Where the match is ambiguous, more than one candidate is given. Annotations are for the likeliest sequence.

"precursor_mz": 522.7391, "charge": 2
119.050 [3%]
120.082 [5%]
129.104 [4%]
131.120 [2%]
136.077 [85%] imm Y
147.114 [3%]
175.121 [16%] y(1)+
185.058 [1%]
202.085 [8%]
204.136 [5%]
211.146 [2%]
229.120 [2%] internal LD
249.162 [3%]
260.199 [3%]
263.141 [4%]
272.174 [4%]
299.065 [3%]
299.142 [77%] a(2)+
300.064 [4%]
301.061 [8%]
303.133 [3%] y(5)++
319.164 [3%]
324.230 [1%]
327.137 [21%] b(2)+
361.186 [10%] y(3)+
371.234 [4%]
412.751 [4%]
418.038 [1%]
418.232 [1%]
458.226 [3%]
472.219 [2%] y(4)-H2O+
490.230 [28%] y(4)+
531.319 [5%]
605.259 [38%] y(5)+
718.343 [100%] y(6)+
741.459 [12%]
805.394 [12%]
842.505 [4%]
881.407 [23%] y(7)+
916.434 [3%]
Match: YYLDEADR
ID confidence: near certain, 99%
Next best: none found
Modified residues: none; Chemical formula: C46H65N11O17; Error: +7.3 ppm; Matched intensity: 78%; Cleavages seen: 6 of 7; Protein: Tumor necrosis factor receptor superfamily member 8 (TNFRSF8, P28908); Organism: Homo sapiens; Measured neutral mass: 1043.464 Da

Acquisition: The sample derives from Homo sapiens. Fragmentation by HCD.